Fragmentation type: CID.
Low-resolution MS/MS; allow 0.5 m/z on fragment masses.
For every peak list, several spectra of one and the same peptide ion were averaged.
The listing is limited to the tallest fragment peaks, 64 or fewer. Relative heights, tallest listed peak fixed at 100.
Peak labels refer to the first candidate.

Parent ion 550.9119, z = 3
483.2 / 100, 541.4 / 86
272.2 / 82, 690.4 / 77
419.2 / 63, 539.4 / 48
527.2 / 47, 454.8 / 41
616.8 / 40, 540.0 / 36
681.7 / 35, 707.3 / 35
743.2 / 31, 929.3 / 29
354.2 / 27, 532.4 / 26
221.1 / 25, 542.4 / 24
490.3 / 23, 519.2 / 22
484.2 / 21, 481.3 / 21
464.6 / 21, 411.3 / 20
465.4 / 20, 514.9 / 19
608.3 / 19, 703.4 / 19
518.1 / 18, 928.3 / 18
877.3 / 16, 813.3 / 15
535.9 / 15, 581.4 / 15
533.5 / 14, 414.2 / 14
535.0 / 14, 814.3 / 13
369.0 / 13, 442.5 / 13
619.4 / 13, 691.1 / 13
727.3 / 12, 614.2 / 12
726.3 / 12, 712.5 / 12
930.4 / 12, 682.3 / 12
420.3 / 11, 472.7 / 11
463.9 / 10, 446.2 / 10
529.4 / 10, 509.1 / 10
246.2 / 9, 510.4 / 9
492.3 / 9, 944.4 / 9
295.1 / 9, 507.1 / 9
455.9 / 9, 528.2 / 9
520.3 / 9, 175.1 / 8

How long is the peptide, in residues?
15 residues in total.

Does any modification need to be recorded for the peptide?
Yes, it bears carbamidomethylation on C10 and oxidation on M13.

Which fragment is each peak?
y1 at 175.1, y2 at 272.2, y6^2 at 354.2, y7^2 at 411.3, b4 at 414.2, y3 at 419.2, y3 M+1 at 420.3, y8^2 at 454.8, b9-18^2 at 463.9, b9^2 at 472.7, y4 at 490.3, y9^2 at 519.2, b5 at 527.2, b5 M+1 at 528.2, b11^2 at 581.4, b12^2 at 616.8, y11^2 at 619.4, b13^2 at 690.4, y6 at 707.3, y13^2 at 712.5, b9 at 944.4

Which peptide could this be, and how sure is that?
1) VQGELSESNC(+57.02)GAM(+15.99)PR	99%

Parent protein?
Contactin-associated protein 1 (Cntnap1, P97846), residues 1242 to 1256.

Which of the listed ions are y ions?
y1, y2, y3, y4, y6, y7, y8, y9, y11 and y13.

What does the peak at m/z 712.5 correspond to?
Identity of m/z 712.5: y13^2 - the last 13 residues (GELSESNCGAMPR), charge 2+.

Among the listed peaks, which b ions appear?
b4, b5, b9, b11, b12 and b13.